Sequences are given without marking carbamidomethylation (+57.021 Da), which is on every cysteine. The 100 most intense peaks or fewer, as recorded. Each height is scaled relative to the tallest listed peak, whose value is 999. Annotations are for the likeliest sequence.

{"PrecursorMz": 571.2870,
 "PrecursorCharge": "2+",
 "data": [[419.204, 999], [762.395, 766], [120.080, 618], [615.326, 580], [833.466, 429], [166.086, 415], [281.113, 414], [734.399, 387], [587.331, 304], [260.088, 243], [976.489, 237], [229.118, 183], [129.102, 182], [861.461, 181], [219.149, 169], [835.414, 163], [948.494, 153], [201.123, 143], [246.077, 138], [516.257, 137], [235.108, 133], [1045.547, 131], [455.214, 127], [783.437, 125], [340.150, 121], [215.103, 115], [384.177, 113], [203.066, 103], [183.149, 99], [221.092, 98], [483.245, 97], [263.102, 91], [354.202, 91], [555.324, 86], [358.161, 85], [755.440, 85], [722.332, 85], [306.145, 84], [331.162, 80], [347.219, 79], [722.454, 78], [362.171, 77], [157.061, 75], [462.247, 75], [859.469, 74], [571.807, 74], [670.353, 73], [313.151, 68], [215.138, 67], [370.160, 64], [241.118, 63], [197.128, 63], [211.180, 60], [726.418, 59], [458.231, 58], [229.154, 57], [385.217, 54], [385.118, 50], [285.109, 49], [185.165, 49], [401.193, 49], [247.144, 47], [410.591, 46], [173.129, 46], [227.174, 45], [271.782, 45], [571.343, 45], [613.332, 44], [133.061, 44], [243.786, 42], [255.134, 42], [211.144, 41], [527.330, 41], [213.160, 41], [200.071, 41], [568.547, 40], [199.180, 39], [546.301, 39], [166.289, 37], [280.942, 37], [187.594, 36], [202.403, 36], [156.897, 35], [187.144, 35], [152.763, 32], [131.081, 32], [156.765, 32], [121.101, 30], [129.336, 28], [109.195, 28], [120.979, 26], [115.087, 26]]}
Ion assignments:
b3: 419.204
b6: 762.395
imm F: 120.080
b5: 615.326
a7: 833.466
y1: 166.086
y2: 281.113
a6: 734.399
a5: 587.331
b8: 976.489
b7: 861.461
VF-CO internal: 219.149
a8: 948.494
b4: 516.257
VD internal: 215.103
y2-H2O: 263.102
y3-H2O: 362.171
PV internal: 197.128
b3-H2O: 401.193
VF internal: 247.144
Best match: RFDPVFVDF, probability 99%
Formula: C56H76N12O14 | Intensity explained: 55% | Bond coverage: 6 of 8 | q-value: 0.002 | Termini: one end was not made by the enzyme | Order not fixed by the main ion series: R1-D3

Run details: Taxonomy: Caenorhabditis elegans. Sample details: strain: syp-4::ha(ie29); gfp::cosa-1(meIs8); genotype: HA-tagged SYP-4, GFP-tagged COSA-1; material: meiotic nuclei from germline; time: young adult (48 hours after L1); medium: peptone-enriched nematode growth medium with E. coli OP50; treatment: bait: anti-HA antibody (SYP-4::HA); extract: anti-HA immunoprecipitation, in-gel digestion. Proteolysis was carried out with chymotrypsin.